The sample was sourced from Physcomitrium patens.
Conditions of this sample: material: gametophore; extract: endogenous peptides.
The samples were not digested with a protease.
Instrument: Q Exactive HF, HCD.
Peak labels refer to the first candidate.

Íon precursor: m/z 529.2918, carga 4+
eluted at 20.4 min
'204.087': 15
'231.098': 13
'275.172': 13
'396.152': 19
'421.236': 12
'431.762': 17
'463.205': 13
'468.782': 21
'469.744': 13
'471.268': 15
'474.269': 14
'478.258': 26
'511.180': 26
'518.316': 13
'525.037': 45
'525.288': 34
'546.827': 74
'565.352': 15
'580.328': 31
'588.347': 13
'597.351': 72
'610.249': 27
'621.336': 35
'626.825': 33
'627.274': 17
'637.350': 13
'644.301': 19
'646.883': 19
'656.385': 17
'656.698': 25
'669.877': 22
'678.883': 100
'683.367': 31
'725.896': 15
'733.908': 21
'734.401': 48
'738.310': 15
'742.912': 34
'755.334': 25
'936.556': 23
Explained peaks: 275.172 = y(2) +KQ, 474.269 = y(4) +AQ, 621.336 = y(5) +F, 431.762 = y(7)^2 +LK, 580.328 = y(10)^2 +PAE, 637.350 = y(11)^2 +N, 471.268 = b(4), 656.385 = b(6) +GK, 421.236 = b(8)^2 +NA, 478.258 = b(9)^2 +N, 626.825 = b(12)^2 +PAE, 683.367 = b(13)^2 +L, 656.698 = b(18)^3, 469.744 = b(9)-NH3^2, 525.037 = parent-NH3^4, 525.288 = parent-NH3^4+i
Call: NRSIGKNANPAELKFAQKQ [confident, 99%]
Modifications: none
Formula: C91H152N30O28
Calculated mass: 2113.1392 Da
Error: -0.5 ppm
Backbone bonds with an ion: 10 of 18
Observed mass: 2113.138 Da